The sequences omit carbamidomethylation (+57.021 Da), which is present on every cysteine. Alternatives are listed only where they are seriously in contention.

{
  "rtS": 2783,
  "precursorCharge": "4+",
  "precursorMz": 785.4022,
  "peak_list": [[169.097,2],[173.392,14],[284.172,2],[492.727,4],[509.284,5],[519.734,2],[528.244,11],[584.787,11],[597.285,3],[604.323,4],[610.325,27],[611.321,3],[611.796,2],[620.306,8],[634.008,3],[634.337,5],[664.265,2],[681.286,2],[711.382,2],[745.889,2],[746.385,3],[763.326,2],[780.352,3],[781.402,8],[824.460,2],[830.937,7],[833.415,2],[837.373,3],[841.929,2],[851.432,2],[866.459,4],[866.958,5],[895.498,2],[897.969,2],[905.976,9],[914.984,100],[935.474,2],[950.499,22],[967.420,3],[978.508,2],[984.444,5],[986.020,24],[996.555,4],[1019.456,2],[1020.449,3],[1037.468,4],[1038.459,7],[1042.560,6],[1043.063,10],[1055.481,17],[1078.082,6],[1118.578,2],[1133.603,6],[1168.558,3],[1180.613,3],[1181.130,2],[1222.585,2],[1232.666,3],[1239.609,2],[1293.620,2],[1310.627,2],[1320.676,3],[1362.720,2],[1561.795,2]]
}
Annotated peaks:
284.17  y_2
509.28  y_4
610.33  y_5
711.38  y_6
824.46  y_7
895.50  y_8
996.56  y_9
1133.60  y_10
1232.67  y_11
745.89  y_13(2+)
1561.80  y_14
781.40  y_14(2+)
830.94  y_15(2+)
866.46  y_16(2+)
914.98  y_17(2+)
950.50  y_18(2+)
634.01  y_18(3+)
986.02  y_19(2+)
1042.56  y_20(2+)
1078.08  y_21(2+)
681.29  b_6
780.35  b_7
837.37  b_8
984.44  b_9
1055.48  b_10
1168.56  b_11
1239.61  b_12
1310.63  b_13
905.98  y_17-H2O(2+)
664.27  b_6-NH3
763.33  b_7-NH3
967.42  b_9-NH3
1037.47  b_10-H2O
1038.46  b_10-NH3
1222.59  b_12-NH3
1293.62  b_13-NH3
169.10  int(AP)
597.29  int(PAVAQ[+0.9840]E)
634.34  y_18(3+)+i
746.39  y_13(2+)+i
866.96  y_16(2+)+i
1043.06  y_20(2+)+i
Best candidate: STTNNYVGFALAAPAVAQ[+0.9840]EVHTALTTPQHK
Confidence: 90%
Intensity explained: 79%
Bonds covered: 21 of 29
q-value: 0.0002
Protein match: Serine proteasec (FEAC_10990, A0A0D8FY13)
Position in protein: 364-393

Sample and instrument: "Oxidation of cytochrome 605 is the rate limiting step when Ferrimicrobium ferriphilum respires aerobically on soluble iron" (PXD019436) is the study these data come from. The analysed material came from Ferrimicrobium acidiphilum DSM 19497. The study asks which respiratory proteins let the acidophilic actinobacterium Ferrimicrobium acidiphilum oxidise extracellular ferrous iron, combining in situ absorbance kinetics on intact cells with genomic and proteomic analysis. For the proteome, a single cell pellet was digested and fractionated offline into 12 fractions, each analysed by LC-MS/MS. Conditions of this sample: run type: fraction series; strain: DSM 19497; material: cells; fraction: basic reverse phase fraction 02. Proteins were digested with trypsin. Spectra from Orbitrap Fusion, fragmentation method HCD.